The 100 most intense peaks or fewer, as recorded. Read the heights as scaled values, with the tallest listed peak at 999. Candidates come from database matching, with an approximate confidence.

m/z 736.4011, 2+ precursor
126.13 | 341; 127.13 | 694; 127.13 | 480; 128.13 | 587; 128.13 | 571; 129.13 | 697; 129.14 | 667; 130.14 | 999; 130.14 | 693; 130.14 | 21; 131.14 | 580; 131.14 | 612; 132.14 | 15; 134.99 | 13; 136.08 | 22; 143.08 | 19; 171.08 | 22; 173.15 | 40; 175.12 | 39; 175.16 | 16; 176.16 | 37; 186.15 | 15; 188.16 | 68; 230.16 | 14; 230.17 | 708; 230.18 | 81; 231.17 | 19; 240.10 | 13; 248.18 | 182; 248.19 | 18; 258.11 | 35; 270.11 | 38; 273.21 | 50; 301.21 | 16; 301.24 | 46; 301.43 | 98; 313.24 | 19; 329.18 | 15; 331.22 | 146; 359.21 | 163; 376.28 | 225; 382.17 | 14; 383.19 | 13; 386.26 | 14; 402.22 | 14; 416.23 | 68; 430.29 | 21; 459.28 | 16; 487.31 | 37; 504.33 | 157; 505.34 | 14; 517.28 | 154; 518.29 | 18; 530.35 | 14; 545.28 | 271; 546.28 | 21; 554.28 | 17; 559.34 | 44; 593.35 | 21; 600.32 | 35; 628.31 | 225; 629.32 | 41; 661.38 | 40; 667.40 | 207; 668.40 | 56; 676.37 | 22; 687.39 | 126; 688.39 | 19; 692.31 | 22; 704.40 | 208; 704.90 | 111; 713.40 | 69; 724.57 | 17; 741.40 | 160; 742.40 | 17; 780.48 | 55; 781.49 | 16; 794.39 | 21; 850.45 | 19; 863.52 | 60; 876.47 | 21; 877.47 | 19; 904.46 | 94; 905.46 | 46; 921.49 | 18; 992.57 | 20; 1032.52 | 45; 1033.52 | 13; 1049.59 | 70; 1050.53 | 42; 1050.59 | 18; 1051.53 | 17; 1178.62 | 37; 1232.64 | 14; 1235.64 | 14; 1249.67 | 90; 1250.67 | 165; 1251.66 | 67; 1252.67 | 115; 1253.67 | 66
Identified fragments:
376.28  y1 +K(tmt)
504.33  y2 +Q
667.40  y3 +Y
780.48  y4 +I
359.21  b1 +(tmt)-E
416.23  b2 +G
545.28  b3 +E
692.31  b4 +M(ox)
487.31  y2-NH3
863.52  y5-CH4SO
992.57  y6-CH4SO
1049.59  y7-CH4SO
628.31  b4-CH4SO
741.40  b5-CH4SO
904.46  b6-CH4SO
1032.52  b7-CH4SO
331.22  a1
517.28  a3
704.40  precursor-CH4SO 2+
136.08  immonium Y
230.17  intact tag
126.13  reporter ion
127.13  reporter ion
127.13  reporter ion
128.13  reporter ion
128.13  reporter ion
129.13  reporter ion
129.14  reporter ion
130.14  reporter ion
130.14  reporter ion
130.14  reporter ion
131.14  reporter ion
131.14  reporter ion
132.14  reporter ion M+1
231.17  intact tag M+1
505.34  y2 M+1
518.29  a3 M+1
546.28  b3 M+1
629.32  b4-CH4SO M+1
668.40  y3 M+1
704.90  precursor-CH4SO 2+ M+1
742.40  b5-CH4SO M+1
781.49  y4 M+1
905.46  b6-CH4SO M+1
1033.52  b7-CH4SO M+1
1050.59  y7-CH4SO M+1
Sequence: (tmt)-EGEM(ox)IYQK(tmt), 0.99
Calculated monoisotopic mass: 1470.7794 Da; Share of listed intensity explained: 83%; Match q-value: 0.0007; Protein: Docking protein 6 (Dok6, Q2MHE5)

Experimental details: The sample originates from Mus musculus. Experimental condition: run type: fraction series; material: hippocampus; time: 12 months of age; extract: RIPA-insoluble fraction (8 M urea, 2% SDS); tmt mix: wild type and N40K transgenic; fraction: 35. Proteolytic enzyme: trypsin. MS/MS on Q Exactive HF, fragmentation by HCD.